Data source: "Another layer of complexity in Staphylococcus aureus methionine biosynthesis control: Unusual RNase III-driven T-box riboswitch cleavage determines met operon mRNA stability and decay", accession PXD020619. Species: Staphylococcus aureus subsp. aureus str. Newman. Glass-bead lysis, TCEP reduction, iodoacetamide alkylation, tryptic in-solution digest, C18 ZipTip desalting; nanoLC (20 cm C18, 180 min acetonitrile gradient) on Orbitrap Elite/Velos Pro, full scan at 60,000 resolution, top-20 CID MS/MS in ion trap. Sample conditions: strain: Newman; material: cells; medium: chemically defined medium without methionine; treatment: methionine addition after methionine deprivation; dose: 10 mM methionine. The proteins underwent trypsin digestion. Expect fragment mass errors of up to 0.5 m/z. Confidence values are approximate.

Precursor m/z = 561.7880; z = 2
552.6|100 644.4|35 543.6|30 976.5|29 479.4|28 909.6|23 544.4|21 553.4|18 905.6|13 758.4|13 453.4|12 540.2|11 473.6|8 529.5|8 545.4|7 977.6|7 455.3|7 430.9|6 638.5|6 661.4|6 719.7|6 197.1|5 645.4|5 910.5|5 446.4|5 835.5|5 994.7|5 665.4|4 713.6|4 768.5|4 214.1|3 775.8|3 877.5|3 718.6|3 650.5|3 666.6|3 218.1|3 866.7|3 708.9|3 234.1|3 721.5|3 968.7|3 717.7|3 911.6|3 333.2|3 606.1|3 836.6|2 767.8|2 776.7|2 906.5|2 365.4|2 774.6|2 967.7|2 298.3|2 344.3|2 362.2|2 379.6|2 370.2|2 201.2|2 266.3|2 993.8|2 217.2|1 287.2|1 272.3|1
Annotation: [(218.1, "y2+"), (365.4, "y3+"), (479.4, "y4+"), (665.4, "y6+"), (909.6, "y8+"), (455.3, "y8++"), (529.5, "b5+"), (644.4, "b6+"), (758.4, "b7+"), (905.6, "b8+"), (453.4, "b8++"), (976.5, "b9+"), (197.1, "b2-NH3+"), (877.5, "a8+"), (552.6, "precursor-H2O++"), (645.4, "b6+ 13C"), (906.5, "b8+ 13C"), (910.5, "y8+ 13C"), (977.6, "b9+ 13C")]
Call: GRPFADNFAK, confident
Mods: none
Monoisotopic mass: 1121.5618 Da
Mass error: -0.3 ppm
Matched intensity: 59%
Backbone bonds with an ion: 7 of 9
Neutral mass: 1121.561 Da
Order taken from the database: G1-R2, P3-F4